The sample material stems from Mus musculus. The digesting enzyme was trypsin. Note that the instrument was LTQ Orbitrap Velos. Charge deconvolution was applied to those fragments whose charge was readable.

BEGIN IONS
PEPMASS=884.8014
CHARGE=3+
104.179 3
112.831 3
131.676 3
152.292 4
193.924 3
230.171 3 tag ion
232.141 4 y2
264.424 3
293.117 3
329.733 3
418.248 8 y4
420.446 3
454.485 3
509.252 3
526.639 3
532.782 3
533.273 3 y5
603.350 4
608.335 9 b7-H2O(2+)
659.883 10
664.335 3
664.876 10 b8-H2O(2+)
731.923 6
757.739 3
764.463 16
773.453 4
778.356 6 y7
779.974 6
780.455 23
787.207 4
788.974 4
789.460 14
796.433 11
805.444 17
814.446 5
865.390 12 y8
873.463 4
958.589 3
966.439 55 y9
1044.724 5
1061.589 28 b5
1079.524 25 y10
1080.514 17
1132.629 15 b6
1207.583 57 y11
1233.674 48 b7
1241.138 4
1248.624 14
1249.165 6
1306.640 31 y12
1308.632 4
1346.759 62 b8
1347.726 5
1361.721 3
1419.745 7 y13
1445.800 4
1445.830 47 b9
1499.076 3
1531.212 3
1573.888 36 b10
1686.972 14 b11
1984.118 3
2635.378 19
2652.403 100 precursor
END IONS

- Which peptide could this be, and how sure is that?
  [TMT6plex]-K[TMT6plex]AC[Propionamide]NDATLVQITSNMDSVGR
Posterior probability: 0.99

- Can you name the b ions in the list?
  b5, b6, b7, b8, b9, b10 and b11.

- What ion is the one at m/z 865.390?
  m/z 865.390 represents y8, namely the last 8 residues (SNMDSVGR), charge 1+.